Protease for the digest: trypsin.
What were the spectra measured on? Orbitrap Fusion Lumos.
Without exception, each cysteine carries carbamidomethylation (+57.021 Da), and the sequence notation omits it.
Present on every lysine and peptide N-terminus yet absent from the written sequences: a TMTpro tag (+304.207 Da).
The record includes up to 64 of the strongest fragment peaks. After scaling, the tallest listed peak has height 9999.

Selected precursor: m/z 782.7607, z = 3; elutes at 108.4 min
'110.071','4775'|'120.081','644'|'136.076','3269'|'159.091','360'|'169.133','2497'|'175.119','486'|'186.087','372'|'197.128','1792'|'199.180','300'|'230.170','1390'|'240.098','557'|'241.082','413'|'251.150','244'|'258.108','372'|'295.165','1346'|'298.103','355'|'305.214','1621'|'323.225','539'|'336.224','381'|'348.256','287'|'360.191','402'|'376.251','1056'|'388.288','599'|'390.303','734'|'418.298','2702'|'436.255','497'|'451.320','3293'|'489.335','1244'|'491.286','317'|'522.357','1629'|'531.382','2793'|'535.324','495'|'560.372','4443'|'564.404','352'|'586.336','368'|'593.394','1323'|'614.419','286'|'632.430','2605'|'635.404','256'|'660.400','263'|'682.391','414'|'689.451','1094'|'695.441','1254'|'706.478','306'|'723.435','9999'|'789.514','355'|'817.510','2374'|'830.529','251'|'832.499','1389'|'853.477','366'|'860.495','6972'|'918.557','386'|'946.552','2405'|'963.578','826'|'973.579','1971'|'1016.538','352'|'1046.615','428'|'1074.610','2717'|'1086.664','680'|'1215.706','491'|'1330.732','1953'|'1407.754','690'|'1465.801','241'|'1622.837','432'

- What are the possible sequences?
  {"AIAYHLLEDYEMAAK": "99%"}

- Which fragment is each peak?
  451.320 = y1; 522.357 = y2; 593.394 = y3; 853.477 = y5; 1016.538 = y6; 376.251 = b1; 489.335 = b2; 560.372 = b3; 723.435 = b4; 860.495 = b5; 973.579 = b6; 1086.664 = b7; 1215.706 = b8; 1330.732 = b9; 1622.837 = b11; 348.256 = a1; 695.441 = a4; 832.499 = a5; 251.150 = HL internal; 110.071 = immonium H; 136.076 = immonium Y; 305.214 = tag ion